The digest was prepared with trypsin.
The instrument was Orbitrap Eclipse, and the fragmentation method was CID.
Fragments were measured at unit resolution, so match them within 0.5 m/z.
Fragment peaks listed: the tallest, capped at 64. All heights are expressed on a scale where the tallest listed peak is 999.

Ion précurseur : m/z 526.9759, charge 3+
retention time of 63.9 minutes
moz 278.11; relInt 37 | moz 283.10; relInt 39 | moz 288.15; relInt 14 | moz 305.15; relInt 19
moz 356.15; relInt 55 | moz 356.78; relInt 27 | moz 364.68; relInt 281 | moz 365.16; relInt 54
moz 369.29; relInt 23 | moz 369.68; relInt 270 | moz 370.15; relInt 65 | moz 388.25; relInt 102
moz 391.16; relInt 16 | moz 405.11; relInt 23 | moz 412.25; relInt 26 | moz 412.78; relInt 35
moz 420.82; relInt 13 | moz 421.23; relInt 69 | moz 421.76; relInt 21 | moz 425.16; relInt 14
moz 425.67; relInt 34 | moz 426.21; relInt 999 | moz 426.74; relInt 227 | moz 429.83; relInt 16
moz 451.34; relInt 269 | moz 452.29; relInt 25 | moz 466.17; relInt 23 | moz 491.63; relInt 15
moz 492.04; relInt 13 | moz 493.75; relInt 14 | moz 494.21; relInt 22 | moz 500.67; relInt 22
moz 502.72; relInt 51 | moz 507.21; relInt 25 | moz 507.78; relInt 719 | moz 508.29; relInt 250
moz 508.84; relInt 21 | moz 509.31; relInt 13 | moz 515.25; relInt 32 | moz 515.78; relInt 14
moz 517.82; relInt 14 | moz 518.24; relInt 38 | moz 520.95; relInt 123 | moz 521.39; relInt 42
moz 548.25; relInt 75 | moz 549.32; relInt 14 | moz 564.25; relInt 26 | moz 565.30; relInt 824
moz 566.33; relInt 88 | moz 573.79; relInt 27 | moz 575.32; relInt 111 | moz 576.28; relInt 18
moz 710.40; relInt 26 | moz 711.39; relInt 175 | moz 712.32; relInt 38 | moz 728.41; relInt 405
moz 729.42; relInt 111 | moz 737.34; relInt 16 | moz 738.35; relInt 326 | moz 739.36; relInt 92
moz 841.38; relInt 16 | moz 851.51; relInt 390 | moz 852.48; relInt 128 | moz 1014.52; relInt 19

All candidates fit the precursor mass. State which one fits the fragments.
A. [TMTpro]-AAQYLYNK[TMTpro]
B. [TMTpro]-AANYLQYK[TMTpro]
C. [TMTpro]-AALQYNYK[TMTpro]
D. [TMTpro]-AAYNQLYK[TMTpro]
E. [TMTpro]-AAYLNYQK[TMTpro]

Option A. Counting the matched b and y ions gives 12 for A, 3 for B, 5 for C, 4 for D and 2 for E.

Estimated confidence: secure, 99%
Assignments:
451.34 → y1
565.30 → y2
728.41 → y3
364.68 → y3^2+
421.23 → y4^2+
502.72 → y5^2+
575.32 → b3
738.35 → b4
369.68 → b4^2+
851.51 → b5
426.21 → b5^2+
1014.52 → b6
507.78 → b6^2+
711.39 → y3-NH3
520.95 → prec-H2O^3+
452.29 → y1 isotope
566.33 → y2 isotope
576.28 → b3 isotope
712.32 → y3-NH3 isotope
729.42 → y3 isotope
739.36 → b4 isotope
852.48 → b5 isotope